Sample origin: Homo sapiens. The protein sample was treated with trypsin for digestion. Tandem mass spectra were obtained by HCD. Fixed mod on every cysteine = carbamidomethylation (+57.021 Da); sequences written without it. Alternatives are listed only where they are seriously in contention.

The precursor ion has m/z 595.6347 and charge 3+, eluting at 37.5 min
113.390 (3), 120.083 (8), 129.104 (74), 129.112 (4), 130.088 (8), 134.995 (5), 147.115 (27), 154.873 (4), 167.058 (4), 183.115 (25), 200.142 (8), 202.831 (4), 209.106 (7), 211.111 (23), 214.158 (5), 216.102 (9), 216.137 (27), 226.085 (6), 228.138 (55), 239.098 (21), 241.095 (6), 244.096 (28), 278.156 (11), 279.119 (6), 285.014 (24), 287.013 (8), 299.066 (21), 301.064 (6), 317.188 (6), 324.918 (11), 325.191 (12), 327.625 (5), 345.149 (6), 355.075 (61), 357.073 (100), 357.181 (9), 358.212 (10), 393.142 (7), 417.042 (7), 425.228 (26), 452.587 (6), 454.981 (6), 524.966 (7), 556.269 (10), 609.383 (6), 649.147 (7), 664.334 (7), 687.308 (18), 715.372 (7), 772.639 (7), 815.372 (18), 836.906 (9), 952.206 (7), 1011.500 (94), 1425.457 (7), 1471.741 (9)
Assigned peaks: 1011.500 [y8], 129.104 [y1-H2O], 228.138 [b2], 147.115 [y1], 425.228 [y3], 211.111 [b2-NH3], 687.308 [y5], 815.372 [y6], 325.191 [internal PVQ], 278.156 [y2], 556.269 [y4], 357.181 [b3], 130.088 [y1-NH3], 200.142 [a2], 120.083 [imm F], 664.334 [y11²⁺], 317.188 [internal TSK]
Candidate peptides:
* INETTSKPVQMMFMK | almost certain, 99%
Molecular formula: C77H129N19O23S3; Monoisotopic mass: 1783.8671 Da; Precursor error: +8.5 ppm; Share of listed intensity explained: 45%; Backbone bonds with an ion: 10 of 14; Protein match: Serpin B10 (SERPINB10, P48595); Species: Homo sapiens; Measured neutral mass: 1783.882 Da